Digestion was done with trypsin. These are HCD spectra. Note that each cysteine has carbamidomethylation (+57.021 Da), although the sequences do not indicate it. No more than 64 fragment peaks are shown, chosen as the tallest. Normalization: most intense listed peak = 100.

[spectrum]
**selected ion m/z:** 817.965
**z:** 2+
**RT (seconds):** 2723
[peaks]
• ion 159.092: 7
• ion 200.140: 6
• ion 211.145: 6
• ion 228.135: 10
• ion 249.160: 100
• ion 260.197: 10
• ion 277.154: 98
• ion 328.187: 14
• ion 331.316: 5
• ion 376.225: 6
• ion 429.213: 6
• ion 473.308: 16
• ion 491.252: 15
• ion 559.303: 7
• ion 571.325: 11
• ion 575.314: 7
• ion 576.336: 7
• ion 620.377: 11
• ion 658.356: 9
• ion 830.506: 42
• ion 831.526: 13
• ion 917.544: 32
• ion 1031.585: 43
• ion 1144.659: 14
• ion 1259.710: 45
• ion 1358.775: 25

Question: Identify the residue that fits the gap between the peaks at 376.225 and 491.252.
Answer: Difference 115.027, in line with aspartate (D) (residue mass 115.027).

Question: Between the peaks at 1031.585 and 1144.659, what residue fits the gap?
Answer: Gap: 113.074 | Match: leucine or isoleucine (L/I) | Residue mass: 113.084

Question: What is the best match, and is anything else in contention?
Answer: YLVDLNSPLFNVLK, probability 99%

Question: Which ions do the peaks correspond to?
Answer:
internal LN-CO	200.140
internal PL	211.145
internal LN	228.135
a_2	249.160
y_2	260.197
b_2	277.154
internal LVD	328.187
b_3	376.225
y_4	473.308
b_4	491.252
internal PLFNV	571.325
y_5	620.377
y_7	830.506
y_8	917.544
y_9	1031.585
y_10	1144.659
y_11	1259.710
y_12	1358.775

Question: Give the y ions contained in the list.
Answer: y2, y4, y5, y7, y8, y9, y10, y11 and y12.